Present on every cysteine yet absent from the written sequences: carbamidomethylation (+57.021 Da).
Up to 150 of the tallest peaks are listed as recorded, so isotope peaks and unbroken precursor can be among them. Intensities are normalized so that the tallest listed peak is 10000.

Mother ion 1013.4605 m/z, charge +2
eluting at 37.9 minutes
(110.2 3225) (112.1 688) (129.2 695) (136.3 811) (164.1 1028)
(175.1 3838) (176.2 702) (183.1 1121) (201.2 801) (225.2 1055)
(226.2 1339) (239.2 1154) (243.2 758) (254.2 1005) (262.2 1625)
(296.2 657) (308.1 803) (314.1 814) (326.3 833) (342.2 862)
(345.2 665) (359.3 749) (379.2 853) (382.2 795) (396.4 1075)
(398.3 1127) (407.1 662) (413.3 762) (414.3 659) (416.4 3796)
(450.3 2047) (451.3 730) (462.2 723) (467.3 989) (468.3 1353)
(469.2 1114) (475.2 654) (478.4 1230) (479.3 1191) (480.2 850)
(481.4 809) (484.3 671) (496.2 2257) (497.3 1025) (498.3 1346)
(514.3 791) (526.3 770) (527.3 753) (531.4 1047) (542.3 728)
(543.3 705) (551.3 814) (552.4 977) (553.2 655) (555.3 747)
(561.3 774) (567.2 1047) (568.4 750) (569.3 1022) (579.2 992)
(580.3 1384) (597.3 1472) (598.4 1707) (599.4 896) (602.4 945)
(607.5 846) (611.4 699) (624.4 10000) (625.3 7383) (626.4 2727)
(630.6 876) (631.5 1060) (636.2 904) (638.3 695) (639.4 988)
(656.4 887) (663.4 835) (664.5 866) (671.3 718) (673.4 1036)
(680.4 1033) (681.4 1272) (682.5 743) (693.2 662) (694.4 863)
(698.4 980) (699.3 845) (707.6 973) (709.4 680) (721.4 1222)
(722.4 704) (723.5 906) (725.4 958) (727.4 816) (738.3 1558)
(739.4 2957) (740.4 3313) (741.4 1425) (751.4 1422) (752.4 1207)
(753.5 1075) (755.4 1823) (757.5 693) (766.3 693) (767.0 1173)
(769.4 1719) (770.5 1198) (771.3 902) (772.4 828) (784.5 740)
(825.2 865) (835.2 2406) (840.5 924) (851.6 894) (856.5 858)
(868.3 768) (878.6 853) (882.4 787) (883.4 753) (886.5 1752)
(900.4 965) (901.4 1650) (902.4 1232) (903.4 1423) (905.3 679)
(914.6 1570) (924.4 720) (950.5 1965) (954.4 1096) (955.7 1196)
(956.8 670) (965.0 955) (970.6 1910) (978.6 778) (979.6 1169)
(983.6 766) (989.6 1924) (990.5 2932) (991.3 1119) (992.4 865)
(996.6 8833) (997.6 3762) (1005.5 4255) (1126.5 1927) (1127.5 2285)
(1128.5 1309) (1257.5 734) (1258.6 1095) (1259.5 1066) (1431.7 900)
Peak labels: 175.1 (y1); 262.2 (y2); 567.2 (y5); 624.4 (y6); 739.4 (y7); 902.4 (y8); 989.6 (y9); 1126.5 (y10); 1257.5 (y11); 201.2 (b2); 359.3 (b4); 597.3 (b6); 698.4 (b7); 769.4 (b8); 900.4 (b9); 183.1 (b2-H2O); 254.2 (b3-H2O); 680.4 (b7-H2O); 751.4 (b8-H2O); 882.4 (b9-H2O); 468.3 (a5); 569.3 (a6); 496.2 (y4 or b5); 110.2 (imm(H))
Leading candidate: VTASHTTAMHSYN[Deamidated]GAYASR
How sure: 0.80
Competing matches: none of these (prob. 0.20)

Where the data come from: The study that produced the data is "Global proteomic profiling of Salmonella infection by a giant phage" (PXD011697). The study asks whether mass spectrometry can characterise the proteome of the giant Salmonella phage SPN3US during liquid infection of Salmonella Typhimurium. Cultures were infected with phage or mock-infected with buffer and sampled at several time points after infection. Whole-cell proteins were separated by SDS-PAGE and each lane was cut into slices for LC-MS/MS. Conditions of this sample: organism: Salmonella enterica serovar Typhimurium; material: cells; medium: M9CA medium with glucose. Proteins were cut into peptides with trypsin. The instrument used was Orbitrap Fusion Lumos. MS2 resolution: low (0.5 m/z tolerance).